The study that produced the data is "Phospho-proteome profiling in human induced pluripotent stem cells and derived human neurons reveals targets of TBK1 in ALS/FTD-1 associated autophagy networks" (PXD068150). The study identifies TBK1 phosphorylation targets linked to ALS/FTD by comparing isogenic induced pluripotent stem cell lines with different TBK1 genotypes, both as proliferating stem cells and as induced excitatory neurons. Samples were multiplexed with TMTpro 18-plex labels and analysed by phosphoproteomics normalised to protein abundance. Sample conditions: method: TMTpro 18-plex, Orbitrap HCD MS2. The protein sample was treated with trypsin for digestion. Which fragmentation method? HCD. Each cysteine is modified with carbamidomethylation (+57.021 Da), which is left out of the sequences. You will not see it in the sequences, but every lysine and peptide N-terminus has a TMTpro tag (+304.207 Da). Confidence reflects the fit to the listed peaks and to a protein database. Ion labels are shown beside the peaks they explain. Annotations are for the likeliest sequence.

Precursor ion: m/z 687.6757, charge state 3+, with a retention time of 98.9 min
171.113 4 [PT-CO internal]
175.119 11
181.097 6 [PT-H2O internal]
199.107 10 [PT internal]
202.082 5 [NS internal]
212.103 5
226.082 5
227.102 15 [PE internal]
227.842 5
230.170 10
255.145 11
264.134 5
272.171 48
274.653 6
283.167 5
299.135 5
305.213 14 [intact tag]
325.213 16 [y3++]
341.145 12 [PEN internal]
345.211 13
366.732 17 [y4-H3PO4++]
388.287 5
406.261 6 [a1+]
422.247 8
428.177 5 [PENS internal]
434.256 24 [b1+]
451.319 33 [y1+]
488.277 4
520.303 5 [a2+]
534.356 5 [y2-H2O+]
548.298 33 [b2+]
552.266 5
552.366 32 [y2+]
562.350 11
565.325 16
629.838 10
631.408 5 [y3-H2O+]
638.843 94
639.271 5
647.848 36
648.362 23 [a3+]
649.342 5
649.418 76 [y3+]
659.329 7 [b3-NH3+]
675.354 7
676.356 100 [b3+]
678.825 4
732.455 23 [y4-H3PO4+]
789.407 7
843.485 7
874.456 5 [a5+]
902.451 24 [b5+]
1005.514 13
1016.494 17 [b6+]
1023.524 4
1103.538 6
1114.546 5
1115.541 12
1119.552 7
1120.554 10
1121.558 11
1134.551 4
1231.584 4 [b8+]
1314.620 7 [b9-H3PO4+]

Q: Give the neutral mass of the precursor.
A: 2060.005 Da, from (m/z − 1.00728) × 3.

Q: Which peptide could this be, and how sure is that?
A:
* ENQPENSQT(+79.97)PTK (near certain, 99%)

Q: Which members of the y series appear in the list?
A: y1, y2 and y3.

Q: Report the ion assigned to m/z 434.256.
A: The m/z 434.256 peak is b1+, meaning the first residue (E), charge 1+.

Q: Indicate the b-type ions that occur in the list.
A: b1, b2, b3, b5, b6 and b8.

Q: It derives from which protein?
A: Cell division cycle protein 20 homolog (CDC20, Q12834), residues 98 to 109.